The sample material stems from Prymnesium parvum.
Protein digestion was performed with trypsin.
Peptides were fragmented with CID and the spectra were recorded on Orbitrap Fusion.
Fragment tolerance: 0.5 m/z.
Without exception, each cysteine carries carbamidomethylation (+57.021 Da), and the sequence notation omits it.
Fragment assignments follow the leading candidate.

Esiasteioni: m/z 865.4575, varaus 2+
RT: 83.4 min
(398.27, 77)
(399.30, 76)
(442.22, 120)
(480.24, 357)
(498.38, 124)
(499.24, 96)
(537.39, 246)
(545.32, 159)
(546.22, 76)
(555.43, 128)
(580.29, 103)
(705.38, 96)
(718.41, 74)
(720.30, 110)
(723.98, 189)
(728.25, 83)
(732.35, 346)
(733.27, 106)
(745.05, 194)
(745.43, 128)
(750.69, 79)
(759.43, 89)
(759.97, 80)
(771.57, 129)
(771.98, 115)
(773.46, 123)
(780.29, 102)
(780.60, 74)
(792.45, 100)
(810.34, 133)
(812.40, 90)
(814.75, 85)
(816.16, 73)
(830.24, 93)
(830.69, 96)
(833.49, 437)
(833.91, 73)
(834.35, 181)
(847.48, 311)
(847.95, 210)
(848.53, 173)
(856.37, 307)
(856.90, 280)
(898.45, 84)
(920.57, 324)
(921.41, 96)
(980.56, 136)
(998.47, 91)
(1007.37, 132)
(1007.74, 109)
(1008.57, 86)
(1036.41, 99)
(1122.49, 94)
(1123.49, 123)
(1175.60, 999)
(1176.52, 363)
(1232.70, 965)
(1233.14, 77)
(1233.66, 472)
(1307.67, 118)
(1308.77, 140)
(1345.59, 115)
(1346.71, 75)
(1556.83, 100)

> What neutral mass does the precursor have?
1728.900 Da, from (m/z − 1.00728) × 2.

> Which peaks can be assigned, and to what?
1175.60: y11, 1232.70: y12, 833.49: y7, 1176.52: y11 iso1, 480.24: b5-H2O, 732.35: y6, 920.57: y8, 856.37: parent-H2O++, 537.39: b6-H2O, 723.98: y14++, 980.56: b11-H2O, 810.34: b9, 1007.37: y9, 555.43: b6, 498.38: b5, 1345.59: y13, 733.27: y6 iso1, 792.45: b9-H2O, 921.41: y8 iso1, 705.38: b8-H2O, 998.47: b11, 759.43: y15++, 750.69: y15-H2O++, 1346.71: y13 iso1

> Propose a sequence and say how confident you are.
IVATLGPASSTPEM[Oxidation]LAR
Estimated probability: 0.99

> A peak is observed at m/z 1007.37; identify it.
What appears at m/z 1007.37 is y9, namely the last 9 residues (SSTPEMLAR), charge 1+.

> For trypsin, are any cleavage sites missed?
Missed cleavages: none.

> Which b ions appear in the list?
b5, b6, b9 and b11.

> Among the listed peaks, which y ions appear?
y6, y7, y8, y9, y11, y12, y13, y14 and y15.